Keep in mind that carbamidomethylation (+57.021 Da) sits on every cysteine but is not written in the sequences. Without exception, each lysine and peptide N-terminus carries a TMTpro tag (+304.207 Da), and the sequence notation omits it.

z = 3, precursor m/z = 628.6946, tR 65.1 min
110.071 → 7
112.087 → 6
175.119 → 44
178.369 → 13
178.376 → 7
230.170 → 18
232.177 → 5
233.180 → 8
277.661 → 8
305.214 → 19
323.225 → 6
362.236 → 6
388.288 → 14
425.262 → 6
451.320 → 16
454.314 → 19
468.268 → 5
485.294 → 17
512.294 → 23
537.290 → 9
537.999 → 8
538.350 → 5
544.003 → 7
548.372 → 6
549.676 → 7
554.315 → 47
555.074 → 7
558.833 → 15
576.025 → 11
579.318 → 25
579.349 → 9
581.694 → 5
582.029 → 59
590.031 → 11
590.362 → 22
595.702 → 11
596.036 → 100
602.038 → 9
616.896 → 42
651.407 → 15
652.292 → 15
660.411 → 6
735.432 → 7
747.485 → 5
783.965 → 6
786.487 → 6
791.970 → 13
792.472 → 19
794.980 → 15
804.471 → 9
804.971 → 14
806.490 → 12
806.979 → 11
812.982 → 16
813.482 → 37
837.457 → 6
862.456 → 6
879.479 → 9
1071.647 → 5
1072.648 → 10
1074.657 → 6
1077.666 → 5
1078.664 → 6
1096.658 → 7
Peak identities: 596.036 p-H3PO4+++ | 554.315 y5-H3PO4+ | 175.119 y1+ | 616.896 b6++ | 454.314 b3++ | 305.214 cleaved tag | 485.294 y4+ | 651.407 b7-H3PO4++ | 652.292 y5+ | 806.490 b10-H3PO4++ | 879.479 y8-H3PO4+ | 277.661 y5-H3PO4++ | 362.236 b1+ | 112.087 R-NH3 immonium | 468.268 y4-NH3+
ID: GLKPLDS[+79.9663]PGRR
Certainty: confident
Modified residues: phosphorylation on S7
Chemical formula: C67[13C]14H141N20[15N]4O24P
Protein match: Thyroid hormone receptor interactor 11 (Trip11, B2RY51)
Position in protein: 1882-1892
Taxon: Mus musculus
Cleavage: one end was not made by the enzyme
Order not shown by the fragments: L2-K3, P4-D6, P8-R10

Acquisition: Sample species: Mus musculus. Sample details: material: pancreas tissue; extract: phosphopeptide enrichment (Fe-NTA). Digestion was done with trypsin. Instrument: Orbitrap Fusion Lumos; fragmentation: HCD.